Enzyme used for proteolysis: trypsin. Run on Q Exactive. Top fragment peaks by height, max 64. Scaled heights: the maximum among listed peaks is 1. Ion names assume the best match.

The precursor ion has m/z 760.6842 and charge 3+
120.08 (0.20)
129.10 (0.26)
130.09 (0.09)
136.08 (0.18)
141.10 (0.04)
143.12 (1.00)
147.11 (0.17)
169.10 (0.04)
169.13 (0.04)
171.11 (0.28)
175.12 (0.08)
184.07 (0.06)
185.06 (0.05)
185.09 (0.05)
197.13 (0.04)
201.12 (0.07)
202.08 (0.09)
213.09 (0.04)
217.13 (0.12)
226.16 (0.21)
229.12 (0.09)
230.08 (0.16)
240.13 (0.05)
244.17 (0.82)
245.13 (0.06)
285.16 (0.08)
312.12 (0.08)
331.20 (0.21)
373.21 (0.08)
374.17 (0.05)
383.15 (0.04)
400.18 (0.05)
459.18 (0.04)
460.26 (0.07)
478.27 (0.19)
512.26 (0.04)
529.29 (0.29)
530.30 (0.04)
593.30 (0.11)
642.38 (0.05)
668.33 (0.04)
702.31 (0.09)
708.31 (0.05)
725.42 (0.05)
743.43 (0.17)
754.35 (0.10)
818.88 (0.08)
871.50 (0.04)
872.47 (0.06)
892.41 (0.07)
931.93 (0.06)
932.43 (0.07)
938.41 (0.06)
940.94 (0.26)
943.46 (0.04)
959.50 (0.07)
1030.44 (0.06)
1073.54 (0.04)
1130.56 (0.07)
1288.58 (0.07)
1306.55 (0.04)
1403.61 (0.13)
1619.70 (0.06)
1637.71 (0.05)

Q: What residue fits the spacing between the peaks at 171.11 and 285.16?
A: Measured gap 114.05 versus residue mass 114.04: a match to asparagine (N).

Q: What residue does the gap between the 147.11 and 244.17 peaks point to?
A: The difference is 97.06, which corresponds to proline (P), residue mass 97.05.

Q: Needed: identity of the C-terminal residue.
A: K = lysine.

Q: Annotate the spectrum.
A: y1+ (147.11), y2+ (244.17), y3+ (331.20), y4+ (478.27), y5+ (593.30), y6+ (708.31), y8+ (938.41), y11++ (668.33), y13++ (754.35), y14++ (818.88), y15++ (892.41), y16++ (940.94), b2+ (171.11), b3+ (285.16), b4+ (400.18), y1-H2O+ (129.10), y1-NH3+ (130.09), y2-H2O+ (226.16), y4-H2O+ (460.26), y16-H2O++ (931.93), y16-NH3++ (932.43), b4-NH3+ (383.15), a2+ (143.12), int SP (185.09), int ND-CO (202.08), int DP (213.09), int PF-CO (217.13), int ND (230.08), int PF (245.13), int PFE (374.17), imm F (120.08)

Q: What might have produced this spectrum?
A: GINDPFEGDRQLTEDDFSPK (near certain)